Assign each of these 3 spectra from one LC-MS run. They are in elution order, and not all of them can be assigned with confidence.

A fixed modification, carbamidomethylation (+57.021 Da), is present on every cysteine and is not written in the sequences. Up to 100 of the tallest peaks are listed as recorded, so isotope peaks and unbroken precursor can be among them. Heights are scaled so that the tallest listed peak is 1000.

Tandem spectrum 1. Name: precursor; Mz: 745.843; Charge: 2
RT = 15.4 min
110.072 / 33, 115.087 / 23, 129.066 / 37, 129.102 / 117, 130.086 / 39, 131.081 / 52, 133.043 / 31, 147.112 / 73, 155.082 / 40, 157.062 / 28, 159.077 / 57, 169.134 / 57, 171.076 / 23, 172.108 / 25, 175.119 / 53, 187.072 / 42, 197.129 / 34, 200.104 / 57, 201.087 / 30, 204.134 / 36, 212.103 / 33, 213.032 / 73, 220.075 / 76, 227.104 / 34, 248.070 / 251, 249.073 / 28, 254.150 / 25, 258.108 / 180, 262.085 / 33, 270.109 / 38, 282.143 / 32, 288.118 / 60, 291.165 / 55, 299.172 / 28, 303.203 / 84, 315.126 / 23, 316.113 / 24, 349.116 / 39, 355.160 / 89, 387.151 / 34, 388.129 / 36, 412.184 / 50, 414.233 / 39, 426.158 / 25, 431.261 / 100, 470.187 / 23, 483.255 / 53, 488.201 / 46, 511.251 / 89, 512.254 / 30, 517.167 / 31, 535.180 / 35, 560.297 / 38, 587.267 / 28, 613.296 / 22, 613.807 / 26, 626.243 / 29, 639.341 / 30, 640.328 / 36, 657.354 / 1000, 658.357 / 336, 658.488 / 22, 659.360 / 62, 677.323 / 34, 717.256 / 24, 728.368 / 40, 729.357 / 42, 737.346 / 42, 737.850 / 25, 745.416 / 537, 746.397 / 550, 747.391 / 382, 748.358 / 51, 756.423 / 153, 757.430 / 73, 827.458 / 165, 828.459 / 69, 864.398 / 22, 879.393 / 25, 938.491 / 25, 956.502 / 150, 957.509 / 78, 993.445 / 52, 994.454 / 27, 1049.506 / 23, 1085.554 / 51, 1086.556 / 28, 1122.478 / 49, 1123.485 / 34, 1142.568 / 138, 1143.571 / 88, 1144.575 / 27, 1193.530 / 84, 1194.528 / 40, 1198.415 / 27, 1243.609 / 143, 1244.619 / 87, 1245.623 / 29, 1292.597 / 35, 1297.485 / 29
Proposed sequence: SCTGEEAVPEQGVK - 0.99
Precursor neutral mass: 1489.671 Da
Assigned peaks:
147.112  y_1
303.203  y_3
431.261  y_4
560.297  y_5
657.354  y_6
756.423  y_7
827.458  y_8
414.233  y_8++
956.502  y_9
1085.554  y_10
1142.568  y_11
1243.609  y_12
248.070  b_2
349.116  b_3
535.180  b_5
129.102  y_1-H2O
130.086  y_1-NH3
639.341  y_6-H2O
640.328  y_6-NH3
938.491  y_9-H2O
388.129  b_4-H2O
517.167  b_5-H2O
717.256  b_7-H2O
220.075  a_2
131.081  internal TG-CO
159.077  internal TG
169.134  internal VP-CO
187.072  internal GE
197.129  internal VP
201.087  internal EA
227.104  internal PE
258.108  internal EQ
262.085  internal CT
270.109  internal TGE-H2O
288.118  internal TGE
315.126  internal EQG
316.113  internal GEE
355.160  internal PEQ
387.151  internal GEEA
412.184  internal PEQG
511.251  internal PEQGV
133.043  immonium C(cam)
249.073  b_2 iso1
512.254  internal PEQGV iso1
658.357  y_6 iso1
659.360  y_6 iso2
757.430  y_7 iso1
828.459  y_8 iso1
957.509  y_9 iso1
1086.556  y_10 iso1
1143.571  y_11 iso1
1144.575  y_11 iso2
1244.619  y_12 iso1
1245.623  y_12 iso2

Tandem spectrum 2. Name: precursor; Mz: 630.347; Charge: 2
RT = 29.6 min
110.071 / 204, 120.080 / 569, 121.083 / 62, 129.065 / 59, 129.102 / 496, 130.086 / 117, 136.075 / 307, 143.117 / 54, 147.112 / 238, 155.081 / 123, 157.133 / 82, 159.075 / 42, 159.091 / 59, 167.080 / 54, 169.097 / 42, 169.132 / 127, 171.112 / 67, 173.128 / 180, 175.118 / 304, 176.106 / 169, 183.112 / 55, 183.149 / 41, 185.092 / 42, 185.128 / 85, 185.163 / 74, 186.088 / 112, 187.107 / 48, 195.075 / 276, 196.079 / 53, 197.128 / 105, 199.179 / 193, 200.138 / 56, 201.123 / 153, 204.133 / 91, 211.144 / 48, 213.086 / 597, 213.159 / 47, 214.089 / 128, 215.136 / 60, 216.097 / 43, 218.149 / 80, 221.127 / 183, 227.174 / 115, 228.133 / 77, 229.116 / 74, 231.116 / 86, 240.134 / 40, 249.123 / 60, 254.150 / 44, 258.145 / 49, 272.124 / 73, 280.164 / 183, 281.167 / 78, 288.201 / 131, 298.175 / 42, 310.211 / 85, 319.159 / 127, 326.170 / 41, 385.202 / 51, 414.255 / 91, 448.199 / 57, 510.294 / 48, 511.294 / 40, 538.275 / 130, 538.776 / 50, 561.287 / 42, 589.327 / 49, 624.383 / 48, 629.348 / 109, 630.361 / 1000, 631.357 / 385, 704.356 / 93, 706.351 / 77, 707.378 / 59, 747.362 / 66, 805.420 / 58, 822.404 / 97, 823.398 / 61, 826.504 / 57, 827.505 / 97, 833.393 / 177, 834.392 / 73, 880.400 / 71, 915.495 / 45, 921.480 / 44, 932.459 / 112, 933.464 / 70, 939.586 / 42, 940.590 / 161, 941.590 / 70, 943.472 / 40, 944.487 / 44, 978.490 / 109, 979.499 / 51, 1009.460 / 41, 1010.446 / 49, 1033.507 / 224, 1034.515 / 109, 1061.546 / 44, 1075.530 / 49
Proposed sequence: LLTVEDETAIR - 0.99
Precursor neutral mass: 1258.679 Da
Assigned peaks:
175.118  y_1
288.201  y_2
589.327  y_5
704.356  y_6
833.393  y_7
932.459  y_8
1033.507  y_9
227.174  b_2
310.211  b_3-H2O
199.179  a_2
834.392  y_7 iso1
933.464  y_8 iso1
1034.515  y_9 iso1

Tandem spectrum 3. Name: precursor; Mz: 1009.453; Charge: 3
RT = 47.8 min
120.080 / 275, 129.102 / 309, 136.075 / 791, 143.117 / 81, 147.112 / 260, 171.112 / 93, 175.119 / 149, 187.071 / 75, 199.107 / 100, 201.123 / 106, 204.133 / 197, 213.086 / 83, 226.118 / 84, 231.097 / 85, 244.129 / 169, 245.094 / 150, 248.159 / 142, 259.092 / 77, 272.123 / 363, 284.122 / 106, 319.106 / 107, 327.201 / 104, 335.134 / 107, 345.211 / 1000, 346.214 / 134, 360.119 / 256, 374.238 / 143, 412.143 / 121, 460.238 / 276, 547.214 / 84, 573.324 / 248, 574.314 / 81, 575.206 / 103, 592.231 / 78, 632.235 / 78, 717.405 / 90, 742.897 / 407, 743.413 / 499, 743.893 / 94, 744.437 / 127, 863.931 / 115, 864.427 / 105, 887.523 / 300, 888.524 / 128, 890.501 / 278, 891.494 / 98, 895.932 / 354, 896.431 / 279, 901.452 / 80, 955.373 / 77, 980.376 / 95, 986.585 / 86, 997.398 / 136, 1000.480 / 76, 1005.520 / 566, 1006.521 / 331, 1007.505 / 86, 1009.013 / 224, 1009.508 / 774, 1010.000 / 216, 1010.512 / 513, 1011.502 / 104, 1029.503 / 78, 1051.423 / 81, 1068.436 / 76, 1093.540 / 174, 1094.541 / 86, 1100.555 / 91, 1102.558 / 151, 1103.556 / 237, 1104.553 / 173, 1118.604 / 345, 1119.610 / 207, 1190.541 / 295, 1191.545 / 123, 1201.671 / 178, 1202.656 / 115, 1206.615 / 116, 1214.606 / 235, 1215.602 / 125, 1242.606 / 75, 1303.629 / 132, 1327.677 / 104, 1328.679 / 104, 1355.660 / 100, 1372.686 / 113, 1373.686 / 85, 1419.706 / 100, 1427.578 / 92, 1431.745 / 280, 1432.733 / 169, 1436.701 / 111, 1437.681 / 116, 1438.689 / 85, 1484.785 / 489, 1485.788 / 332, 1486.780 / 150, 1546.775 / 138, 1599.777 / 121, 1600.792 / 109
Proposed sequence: no reliable match
Precursor neutral mass: 3025.337 Da

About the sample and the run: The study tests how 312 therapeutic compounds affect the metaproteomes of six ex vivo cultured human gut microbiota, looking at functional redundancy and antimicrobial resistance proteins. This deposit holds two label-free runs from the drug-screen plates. Ex vivo fecal microbiota cultured with drugs; proteins trypsin-digested; label-free nanoLC-MS/MS on C18 tip column, 1 h gradient, Orbitrap Exploris 480, DDA top-15 HCD. Recorded for this sample: organism: human gut metagenome; material: feces (ex vivo cultured gut microbiota). Digested with trypsin. Tandem mass spectra were obtained on Orbitrap Exploris 480 by means of HCD fragmentation.